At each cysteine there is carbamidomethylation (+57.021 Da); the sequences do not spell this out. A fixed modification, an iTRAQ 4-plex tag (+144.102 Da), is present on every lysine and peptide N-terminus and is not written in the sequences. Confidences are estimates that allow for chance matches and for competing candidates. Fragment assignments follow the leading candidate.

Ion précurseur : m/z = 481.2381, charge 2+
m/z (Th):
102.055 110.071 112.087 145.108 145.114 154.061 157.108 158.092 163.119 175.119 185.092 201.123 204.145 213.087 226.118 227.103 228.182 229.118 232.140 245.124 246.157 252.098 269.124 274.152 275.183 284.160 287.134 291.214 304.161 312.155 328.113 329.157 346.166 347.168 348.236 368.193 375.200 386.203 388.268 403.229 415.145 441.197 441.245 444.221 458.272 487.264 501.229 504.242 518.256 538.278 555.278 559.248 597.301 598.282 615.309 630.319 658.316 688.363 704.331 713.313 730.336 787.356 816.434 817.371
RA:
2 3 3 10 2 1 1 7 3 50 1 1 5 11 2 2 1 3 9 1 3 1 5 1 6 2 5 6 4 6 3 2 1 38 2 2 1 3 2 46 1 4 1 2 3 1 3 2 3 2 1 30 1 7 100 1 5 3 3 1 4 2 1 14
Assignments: y1 175.12, y2 304.16, y3 403.23, y4 518.26, y5 615.31, y6 730.34, b1 232.14, b2 347.17, b3 444.22, b4 559.25, b5 658.32, b6 787.36, y1-H2O 157.11, y1-NH3 158.09, y2-NH3 287.13, y3-NH3 386.20, y4-NH3 501.23, y5-H2O 597.30, y5-NH3 598.28, y6-NH3 713.31, b2-H2O 329.16, a1 204.15, a5 630.32, DP-CO internal 185.09, VE-CO internal 201.12, DP internal 213.09, VE internal 229.12, PDV internal 312.16, DPD internal 328.11, PDVE internal 441.20, imm E 102.06, imm R-NH3 112.09, whole tag 145.11
Possible sequences:
1. SDPDVER (confident)
Monoisotopic mass: 960.4634 Da | Precursor mass error: -1.8 ppm | Bond coverage: 6 of 6 | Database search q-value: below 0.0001 | Observed mass: 960.462 Da

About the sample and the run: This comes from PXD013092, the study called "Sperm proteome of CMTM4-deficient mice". Taxon: Mus musculus. Conditions of this sample: material: sperm; itraq mix: Cmtm4 knockout and wild type. Proteolysis: trypsin. Source instrument: Q Exactive.